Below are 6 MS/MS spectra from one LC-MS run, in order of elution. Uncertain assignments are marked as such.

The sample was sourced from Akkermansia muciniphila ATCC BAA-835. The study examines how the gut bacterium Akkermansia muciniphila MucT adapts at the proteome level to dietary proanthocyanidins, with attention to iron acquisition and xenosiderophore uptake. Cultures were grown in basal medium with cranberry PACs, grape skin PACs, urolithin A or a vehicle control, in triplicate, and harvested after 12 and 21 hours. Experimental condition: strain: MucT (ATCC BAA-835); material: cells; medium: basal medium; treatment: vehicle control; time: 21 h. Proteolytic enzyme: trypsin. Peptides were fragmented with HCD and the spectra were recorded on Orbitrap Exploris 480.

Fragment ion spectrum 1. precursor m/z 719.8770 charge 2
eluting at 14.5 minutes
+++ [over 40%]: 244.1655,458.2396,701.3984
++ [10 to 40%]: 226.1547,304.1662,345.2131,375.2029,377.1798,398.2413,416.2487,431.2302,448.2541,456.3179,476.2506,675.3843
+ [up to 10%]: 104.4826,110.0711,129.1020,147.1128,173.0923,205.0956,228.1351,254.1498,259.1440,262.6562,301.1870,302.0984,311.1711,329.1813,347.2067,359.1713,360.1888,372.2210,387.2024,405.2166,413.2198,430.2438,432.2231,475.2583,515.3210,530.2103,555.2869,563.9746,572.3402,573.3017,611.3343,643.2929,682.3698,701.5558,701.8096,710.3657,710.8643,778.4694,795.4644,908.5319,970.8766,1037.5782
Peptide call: GDEVEIIAGRNHK picked at isotope +1 (very likely)
Fragment ions:
ion	m/z
imm H	110.0711
y1-H2O	129.1020
y1	147.1128
b3	302.0984
b5	530.2103
y5	611.3343
b6	643.2929
y6	682.3698
precursor-H2O++	710.3657
precursor-NH3++	710.8643
y7	795.4644
y8	908.5319
y9	1037.5782

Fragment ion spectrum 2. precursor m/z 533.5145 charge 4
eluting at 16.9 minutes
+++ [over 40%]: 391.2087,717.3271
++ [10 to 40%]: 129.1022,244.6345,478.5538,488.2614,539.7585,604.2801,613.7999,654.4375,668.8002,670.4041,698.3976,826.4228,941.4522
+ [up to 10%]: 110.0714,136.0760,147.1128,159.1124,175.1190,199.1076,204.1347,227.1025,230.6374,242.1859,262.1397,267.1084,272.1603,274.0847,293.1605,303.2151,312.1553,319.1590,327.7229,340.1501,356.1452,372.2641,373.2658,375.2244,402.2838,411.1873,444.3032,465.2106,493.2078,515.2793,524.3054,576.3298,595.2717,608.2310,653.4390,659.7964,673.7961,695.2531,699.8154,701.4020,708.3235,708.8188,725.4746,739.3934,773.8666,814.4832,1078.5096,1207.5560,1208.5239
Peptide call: RYAPPIPEEHDSYC[Propionamide]VKR (very likely)
Fragment ions:
ion	m/z
imm H	110.0714
imm Y	136.0760
y1	175.1190
int(PE-CO)	199.1076
int(PE)	227.1025
b4++	244.6345
int(EH)	267.1084
b5++	293.1605
y2	303.2151
int(PEE)	356.1452
b3	391.2087
y3	402.2838
y11+++	478.5538
b4	488.2614
int(PEEH)	493.2078
y8++	539.7585
y4	576.3298
y9-H2O++	595.2717
y9++	604.2801
int(PEEHD)	608.2310
y10-H2O++	659.7964
y10++	668.8002
a6	670.4041
b6	698.3976
y11-H2O++	708.3235
y11-NH3++	708.8188
y11++	717.3271
y5	739.3934
y12++	773.8666
y6	826.4228
y7	941.4522
y8	1078.5096
y9	1207.5560

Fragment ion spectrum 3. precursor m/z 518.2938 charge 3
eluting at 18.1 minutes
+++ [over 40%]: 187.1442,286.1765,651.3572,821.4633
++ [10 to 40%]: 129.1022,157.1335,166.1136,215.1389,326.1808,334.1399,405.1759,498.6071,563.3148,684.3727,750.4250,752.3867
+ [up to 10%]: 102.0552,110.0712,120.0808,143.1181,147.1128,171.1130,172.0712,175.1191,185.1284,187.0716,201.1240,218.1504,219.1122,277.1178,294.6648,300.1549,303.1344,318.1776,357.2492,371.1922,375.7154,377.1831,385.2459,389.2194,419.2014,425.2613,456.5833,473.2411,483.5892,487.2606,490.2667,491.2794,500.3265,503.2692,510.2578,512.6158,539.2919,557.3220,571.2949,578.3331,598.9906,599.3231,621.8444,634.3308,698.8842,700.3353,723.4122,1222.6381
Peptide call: unknown

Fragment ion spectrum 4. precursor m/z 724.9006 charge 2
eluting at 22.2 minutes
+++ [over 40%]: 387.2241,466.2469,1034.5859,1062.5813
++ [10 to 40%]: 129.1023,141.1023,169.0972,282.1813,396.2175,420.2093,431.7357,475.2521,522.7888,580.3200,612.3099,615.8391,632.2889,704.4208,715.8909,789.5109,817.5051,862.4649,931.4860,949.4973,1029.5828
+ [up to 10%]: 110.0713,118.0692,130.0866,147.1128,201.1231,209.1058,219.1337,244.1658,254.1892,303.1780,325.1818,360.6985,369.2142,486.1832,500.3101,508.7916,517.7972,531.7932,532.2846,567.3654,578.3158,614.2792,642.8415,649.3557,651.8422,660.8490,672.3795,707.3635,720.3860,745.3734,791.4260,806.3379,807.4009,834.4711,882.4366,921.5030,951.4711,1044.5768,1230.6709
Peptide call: RHGQAVAAASLPALS (very likely)
Fragment ions:
ion	m/z
imm H	110.0713
int(PA-CO)	141.1023
int(PA)	169.0972
y2-H2O	201.1231
y2	219.1337
int(LPA)	282.1813
b7++	360.6985
y4-H2O	369.2142
y4	387.2241
b8++	396.2175
b9++	431.7357
b10-H2O++	466.2469
b10++	475.2521
y5	500.3101
b11-H2O++	522.7888
b11++	531.7932
b12++	580.3200
b13++	615.8391
b6	649.3557
b14++	672.3795
precursor-H2O++	715.8909
b7	720.3860
b8	791.4260
a9	834.4711
b9	862.4649
a10	921.5030
b10-H2O	931.4860
b10	949.4973
a11	1034.5859
b11-H2O	1044.5768
b11	1062.5813
b13	1230.6709

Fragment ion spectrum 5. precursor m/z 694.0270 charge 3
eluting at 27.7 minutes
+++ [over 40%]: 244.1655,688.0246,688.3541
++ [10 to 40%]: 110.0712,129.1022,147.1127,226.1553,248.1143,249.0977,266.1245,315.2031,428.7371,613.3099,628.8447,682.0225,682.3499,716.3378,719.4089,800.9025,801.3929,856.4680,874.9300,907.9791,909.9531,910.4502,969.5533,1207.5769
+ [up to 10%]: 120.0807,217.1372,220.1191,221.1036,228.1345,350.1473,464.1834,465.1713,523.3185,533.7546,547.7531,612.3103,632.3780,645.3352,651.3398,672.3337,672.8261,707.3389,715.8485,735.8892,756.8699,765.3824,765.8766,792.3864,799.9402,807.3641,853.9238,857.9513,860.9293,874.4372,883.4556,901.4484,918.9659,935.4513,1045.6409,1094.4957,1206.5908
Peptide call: QHTDKVDC[Propionamide]LLHSVAFAPK (likely)
Fragment ions:
ion	m/z
imm H	110.0712
imm F	120.0807
y1-H2O	129.1022
y1	147.1127
y2-H2O	226.1553
y2	244.1655
b2-H2O	248.1143
b2-NH3	249.0977
b2	266.1245
y3	315.2031
b3-NH3	350.1473
y8++	428.7371
b4-NH3	465.1713
b9-NH3++	547.7531
y11++	628.8447
y6	632.3780
y17+++	651.3398
b11-H2O++	672.3337
b11-NH3++	672.8261
precursor-H2O+++	688.0246
precursor-NH3+++	688.3541
b12-H2O++	715.8485
b12-NH3++	716.3378
y7	719.4089
y13++	735.8892
b13-H2O++	765.3824
b13-NH3++	765.8766
y14++	799.9402
b14-H2O++	800.9025
b14-NH3++	801.3929
b7-NH3	807.3641
y8	856.4680
b15-H2O++	874.4372
b15-NH3++	874.9300
y16++	907.9791
b16-H2O++	909.9531
b16-NH3++	910.4502
b16++	918.9659
y9	969.5533
b9-NH3	1094.4957
b10-H2O	1206.5908
b10-NH3	1207.5769

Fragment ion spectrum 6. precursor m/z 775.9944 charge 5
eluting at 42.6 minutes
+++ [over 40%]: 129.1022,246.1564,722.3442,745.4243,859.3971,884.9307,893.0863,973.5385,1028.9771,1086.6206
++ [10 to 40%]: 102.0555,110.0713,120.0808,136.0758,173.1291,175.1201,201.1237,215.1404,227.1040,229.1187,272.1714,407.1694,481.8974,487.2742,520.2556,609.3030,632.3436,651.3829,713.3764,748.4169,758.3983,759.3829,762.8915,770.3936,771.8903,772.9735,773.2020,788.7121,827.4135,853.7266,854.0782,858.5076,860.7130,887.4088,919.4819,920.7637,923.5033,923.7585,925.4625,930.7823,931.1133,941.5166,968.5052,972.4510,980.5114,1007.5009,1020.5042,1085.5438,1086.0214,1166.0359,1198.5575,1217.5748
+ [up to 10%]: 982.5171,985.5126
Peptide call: KFNLEIIDILTPDGHINC[Propionamide]PEVPELHGMDRFDAR (toss-up)
Fragment ions:
ion	m/z
imm E	102.0555
imm H	110.0713
imm F	120.0808
y1	175.1201
int(ID-CO)	201.1237
int(LT)	215.1404
int(PE)	227.1040
int(ID)	229.1187
y2	246.1564
int(PDGH)	407.1694
y12+++	481.8974
b8++	487.2742
int(PDGHI)	520.2556
y10++	609.3030
b5	632.3436
y12++	722.3442
b6	745.4243
b13-NH3++	748.4169
y13-H2O++	762.8915
y13++	771.8903
y20+++	788.7121
y14-H2O++	827.4135
b7	858.5076
y22+++	859.3971
y15++	884.9307
y23+++	893.0863
y24+++	930.7823
y24+++ iso1	931.1133
b8	973.5385
y17++	1028.9771
b9	1086.6206
y10	1217.5748